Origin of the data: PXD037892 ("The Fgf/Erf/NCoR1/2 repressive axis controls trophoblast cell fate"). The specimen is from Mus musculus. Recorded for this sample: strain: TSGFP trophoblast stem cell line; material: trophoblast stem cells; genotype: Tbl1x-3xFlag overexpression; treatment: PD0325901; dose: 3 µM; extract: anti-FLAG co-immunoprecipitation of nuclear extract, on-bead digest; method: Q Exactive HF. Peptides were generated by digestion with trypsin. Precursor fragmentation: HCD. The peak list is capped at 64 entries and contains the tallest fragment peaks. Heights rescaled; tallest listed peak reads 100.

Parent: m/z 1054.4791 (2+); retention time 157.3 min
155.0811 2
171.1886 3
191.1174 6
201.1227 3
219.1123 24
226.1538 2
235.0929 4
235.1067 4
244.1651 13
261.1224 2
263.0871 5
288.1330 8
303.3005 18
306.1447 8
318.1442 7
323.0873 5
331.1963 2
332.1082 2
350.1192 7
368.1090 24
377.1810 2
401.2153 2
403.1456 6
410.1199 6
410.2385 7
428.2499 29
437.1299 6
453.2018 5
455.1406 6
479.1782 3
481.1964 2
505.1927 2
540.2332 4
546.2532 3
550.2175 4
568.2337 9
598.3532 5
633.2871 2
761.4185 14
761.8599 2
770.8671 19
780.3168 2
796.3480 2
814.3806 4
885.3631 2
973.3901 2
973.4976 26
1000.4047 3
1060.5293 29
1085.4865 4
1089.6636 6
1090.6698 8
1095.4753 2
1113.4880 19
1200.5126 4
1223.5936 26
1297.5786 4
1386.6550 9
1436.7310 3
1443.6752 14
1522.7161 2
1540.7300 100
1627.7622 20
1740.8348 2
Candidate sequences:
#1 FAC(mmts)LSPGYYSPDYGIPSPK	confident
Mass error: +0.3 ppm
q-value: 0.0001
Protein: Ankyrin repeat domain-containing protein 11 (Ankrd11, E9Q4F7)
Order not fixed by the main ion series: F1-A2, P11-D12, G14-I15, P18-K19
Peaks accounted for: 1540.7300 -> y14, 428.2499 -> y4, 1060.5293 -> y10, 1223.5936 -> y11, 973.4976 -> y9, 219.1123 -> b2, 368.1090 -> b3, 1627.7622 -> y15, 770.8671 -> y14^2, 1443.6752 -> y13, 761.4185 -> y7, 244.1651 -> y2, 1386.6550 -> y12, 410.2385 -> y4-18, 318.1442 -> internal PGY, 350.1192 -> internal C(mmts)LS, 191.1174 -> a2, 598.3532 -> y6, 263.0871 -> internal C(mmts)L, 235.0929 -> internal C(mmts)L-28, 550.2175 -> b5-18, 814.3806 -> y15^2, 546.2532 -> internal PDYGI, 201.1227 -> internal LS, 226.1538 -> y2-18, 155.0811 -> internal PG, 331.1963 -> y3, 1522.7161 -> y14-18, 761.8599 -> y14-18^2, 1740.8348 -> y16, 481.1964 -> b4, 885.3631 -> b8, 332.1082 -> internal C(mmts)LS-18